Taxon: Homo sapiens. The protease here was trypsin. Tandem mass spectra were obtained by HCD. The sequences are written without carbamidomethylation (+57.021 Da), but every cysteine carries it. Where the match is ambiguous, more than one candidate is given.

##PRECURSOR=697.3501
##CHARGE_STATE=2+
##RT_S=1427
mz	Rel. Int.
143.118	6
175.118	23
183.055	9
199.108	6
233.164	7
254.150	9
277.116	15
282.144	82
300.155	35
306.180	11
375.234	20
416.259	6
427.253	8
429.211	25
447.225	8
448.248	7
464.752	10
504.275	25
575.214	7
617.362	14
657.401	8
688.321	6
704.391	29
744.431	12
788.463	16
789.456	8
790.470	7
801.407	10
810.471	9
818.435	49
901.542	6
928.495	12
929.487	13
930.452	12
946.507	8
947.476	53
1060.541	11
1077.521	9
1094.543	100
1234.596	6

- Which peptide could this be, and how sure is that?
  1. [+42.0106]-EKFENSIESLR, very high, 99%

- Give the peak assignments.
  1094.543 y(9) | 282.144 b(2)-H2O | 947.476 y(8) | 818.435 y(7) | 300.155 b(2) | 704.391 y(6) | 429.211 b(3)-H2O | 504.275 y(4) | 175.118 y(1) | 375.234 y(3) | 277.116 int(FE) | 617.362 y(5) | 930.452 y(8)-NH3 | 801.407 y(7)-NH3 | 1077.521 y(9)-NH3 | 447.225 b(3)